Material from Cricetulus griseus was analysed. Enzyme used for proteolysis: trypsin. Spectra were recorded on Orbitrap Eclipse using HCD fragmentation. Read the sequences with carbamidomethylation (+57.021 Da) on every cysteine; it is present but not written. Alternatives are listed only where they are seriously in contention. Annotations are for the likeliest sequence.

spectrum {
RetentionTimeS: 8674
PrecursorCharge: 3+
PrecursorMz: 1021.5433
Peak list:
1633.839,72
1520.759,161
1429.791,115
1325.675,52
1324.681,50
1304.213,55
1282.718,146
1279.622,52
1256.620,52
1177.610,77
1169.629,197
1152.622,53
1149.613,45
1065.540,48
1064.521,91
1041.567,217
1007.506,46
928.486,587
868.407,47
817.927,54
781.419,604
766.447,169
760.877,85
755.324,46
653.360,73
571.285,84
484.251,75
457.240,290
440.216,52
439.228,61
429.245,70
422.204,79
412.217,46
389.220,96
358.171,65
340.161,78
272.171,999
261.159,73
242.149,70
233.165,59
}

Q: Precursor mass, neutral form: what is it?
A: From (m/z − 1.00728) × 3 we get 3061.608 Da.

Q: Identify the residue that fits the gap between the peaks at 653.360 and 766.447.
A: They sit 113.087 apart, and that matches leucine or isoleucine (L/I) (residue mass 113.084).

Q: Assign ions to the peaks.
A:
  272.17 y2
  781.42 y7
  928.49 y8
  457.24 b5
  1041.57 y9
  1169.63 y10
  766.45 b8
  1520.76 b16
  1282.72 y11
  1429.79 y12
  389.22 internal FLQ
  571.29 y5
  340.16 b4-H2O
  484.25 y4
  653.36 b7
  261.16 internal IF
  1633.84 b17
  429.25 a5
  242.15 internal LQ
  358.17 b4
  439.23 b5-H2O
  233.17 internal IF-CO
  440.22 b5-NH3
  1279.62 b13

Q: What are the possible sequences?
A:
- AGTQVPVLGPEDDLAGIFLQIFPLSPDPR	0.99

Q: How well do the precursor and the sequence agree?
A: The m/z should be 1021.5448 in theory, so the error is -1.4 ppm.